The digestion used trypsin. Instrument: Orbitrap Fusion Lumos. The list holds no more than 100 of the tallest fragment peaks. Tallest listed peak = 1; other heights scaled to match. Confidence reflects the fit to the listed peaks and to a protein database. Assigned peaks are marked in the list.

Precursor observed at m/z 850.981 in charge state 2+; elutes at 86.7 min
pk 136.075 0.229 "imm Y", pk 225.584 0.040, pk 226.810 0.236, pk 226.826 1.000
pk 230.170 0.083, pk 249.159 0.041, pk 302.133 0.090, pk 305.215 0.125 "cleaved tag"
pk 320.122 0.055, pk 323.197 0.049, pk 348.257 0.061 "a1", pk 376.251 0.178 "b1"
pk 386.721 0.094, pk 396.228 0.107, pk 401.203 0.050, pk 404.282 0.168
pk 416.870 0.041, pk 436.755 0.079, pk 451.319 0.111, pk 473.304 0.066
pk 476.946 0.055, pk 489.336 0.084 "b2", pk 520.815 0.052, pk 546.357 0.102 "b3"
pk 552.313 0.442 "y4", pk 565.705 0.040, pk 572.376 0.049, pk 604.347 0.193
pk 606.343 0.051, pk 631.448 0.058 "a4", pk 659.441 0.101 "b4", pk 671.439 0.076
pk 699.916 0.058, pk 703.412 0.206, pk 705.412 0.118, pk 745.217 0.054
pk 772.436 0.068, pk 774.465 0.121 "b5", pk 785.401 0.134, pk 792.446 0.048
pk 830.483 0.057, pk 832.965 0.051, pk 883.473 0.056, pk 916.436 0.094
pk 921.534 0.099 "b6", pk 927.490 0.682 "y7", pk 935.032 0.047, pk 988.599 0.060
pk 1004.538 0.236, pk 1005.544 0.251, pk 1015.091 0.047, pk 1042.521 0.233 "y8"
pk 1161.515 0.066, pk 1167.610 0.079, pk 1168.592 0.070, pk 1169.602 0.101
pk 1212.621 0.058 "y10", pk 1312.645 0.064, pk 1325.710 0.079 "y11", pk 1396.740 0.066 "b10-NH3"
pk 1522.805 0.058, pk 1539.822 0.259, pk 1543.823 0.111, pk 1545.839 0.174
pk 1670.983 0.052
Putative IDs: {"[TMTpro]-AIGIN[Deamidated]FIDTYIR": 0.99}
Molecular formula: C73[13C]7H126N16[15N]2O22
Share of listed intensity explained: 33%
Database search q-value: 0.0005
Measured neutral mass: 1699.947 Da
Residues whose order the peaks leave open: I7-D8, T9-R12